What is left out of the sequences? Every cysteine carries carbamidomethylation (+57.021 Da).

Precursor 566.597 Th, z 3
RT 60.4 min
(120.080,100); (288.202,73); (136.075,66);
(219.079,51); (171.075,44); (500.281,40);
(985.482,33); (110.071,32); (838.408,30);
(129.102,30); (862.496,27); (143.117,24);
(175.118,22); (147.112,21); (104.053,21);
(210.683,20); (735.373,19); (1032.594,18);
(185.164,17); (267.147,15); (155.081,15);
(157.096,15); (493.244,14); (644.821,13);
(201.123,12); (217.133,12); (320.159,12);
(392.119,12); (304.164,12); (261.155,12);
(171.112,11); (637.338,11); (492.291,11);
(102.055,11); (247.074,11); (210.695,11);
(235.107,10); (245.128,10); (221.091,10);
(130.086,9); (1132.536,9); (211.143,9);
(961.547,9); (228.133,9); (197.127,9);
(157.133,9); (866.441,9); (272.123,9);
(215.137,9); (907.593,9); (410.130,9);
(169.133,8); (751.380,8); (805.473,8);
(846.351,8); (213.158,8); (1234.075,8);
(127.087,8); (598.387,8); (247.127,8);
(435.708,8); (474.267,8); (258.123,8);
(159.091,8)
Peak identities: y1 (175.118), y2 (288.202), y4 (500.281), y5 (637.338), y6 (751.380), y7 (838.408), y8 (985.482), y8(2+) (493.244), y11(2+) (644.821), b2 (247.074), a2 (219.079), internal GV-28 (129.102), internal GV (157.096), internal YG (221.091), internal FS (235.107), internal GVF (304.164), internal YGV (320.159), immonium M (104.053), immonium H (110.071), immonium F (120.080), immonium Y (136.075)
Match: DMYGVFFSNHPDLR
Confidence: firm
Not ruled out: none
Calculated mass: 1696.7668 Da
Explained intensity: 54%
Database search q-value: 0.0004
Observed mass: 1696.769 Da
Cleavage: one end was not made by the enzyme

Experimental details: The sample comes from Actinia fragacea. Conditions of this sample: extract: SDT buffer protein extract, trypsin digest. Proteolytic enzyme: trypsin. Instrument for these spectra: Q Exactive HF.